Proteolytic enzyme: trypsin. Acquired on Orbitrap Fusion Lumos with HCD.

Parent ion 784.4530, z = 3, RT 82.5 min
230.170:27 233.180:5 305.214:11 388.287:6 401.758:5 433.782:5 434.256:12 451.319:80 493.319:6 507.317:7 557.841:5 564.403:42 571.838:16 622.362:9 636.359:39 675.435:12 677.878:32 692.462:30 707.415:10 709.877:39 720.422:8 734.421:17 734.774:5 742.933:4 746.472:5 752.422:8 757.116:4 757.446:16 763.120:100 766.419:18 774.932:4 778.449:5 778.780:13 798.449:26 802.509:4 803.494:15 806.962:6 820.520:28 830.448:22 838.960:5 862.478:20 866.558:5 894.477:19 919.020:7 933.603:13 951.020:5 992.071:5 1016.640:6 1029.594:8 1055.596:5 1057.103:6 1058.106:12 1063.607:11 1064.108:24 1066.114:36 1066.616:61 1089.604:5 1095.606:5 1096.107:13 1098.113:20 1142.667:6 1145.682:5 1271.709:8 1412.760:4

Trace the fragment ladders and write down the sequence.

The precursor m/z of 784.4530 at charge 3+ translates to a neutral mass of 2350.337 Da.

y-ion series, C-terminus onward, starting at 19.018 (water plus a proton):
y1 451.319: +432.301 = K(+304.21)
y2 564.403: +113.084 = L/I
y3 692.462: +128.059 = Q
y4 820.520: +128.058 = Q
y5 933.603: +113.083 = L/I
From the final y ion to the full peptide (MH+): 1417.74 = residues not identified by this step

b series from the N-terminal end, starting value H+ (1.007):
b1 434.256: +433.249 = E with the terminal +304.21
b2 866.558: +432.302 = K(+304.21)
b4 1142.667: +276.109 = a gap that fits E + F (order open)
b5 1271.709: +129.042 = E

The complement of y 933.603 lies 147.04 from b 1271.709: M(+15.99)

Result: [TMTpro]-EK[TMTpro](276.109 Da)EM[Oxidation]LQQLK[TMTpro], incomplete where a mass is shown. L stands for leucine or isoleucine, which have the same mass.

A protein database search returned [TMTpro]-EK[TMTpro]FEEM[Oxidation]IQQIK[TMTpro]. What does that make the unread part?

276.109: FE, 276.111 by calculation
The peptide's calculated mass is 2350.339 Da.

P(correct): 0.99
Annotated peaks: 451.319 [y1], 564.403 [y2], 692.462 [y3], 820.520 [y4], 933.603 [y5], 434.256 [b1], 866.558 [b2], 433.782 [b2(2+)], 507.317 [b3(2+)], 1142.667 [b4], 571.838 [b4(2+)], 1271.709 [b5], 636.359 [b5(2+)], 709.877 [b6(2+)], 766.419 [b7(2+)], 830.448 [b8(2+)], 894.477 [b9(2+)], 951.020 [b10(2+)], 675.435 [y3-NH3], 802.509 [y4-H2O], 803.494 [y4-NH3], 1016.640 [y6-CH4SO], 1063.607 [y6-NH3], 1145.682 [y7-CH4SO], 763.120 [precursor-CH4SO(3+)], 778.449 [precursor-H2O(3+)], 778.780 [precursor-NH3(3+)], 305.214 [cleaved tag]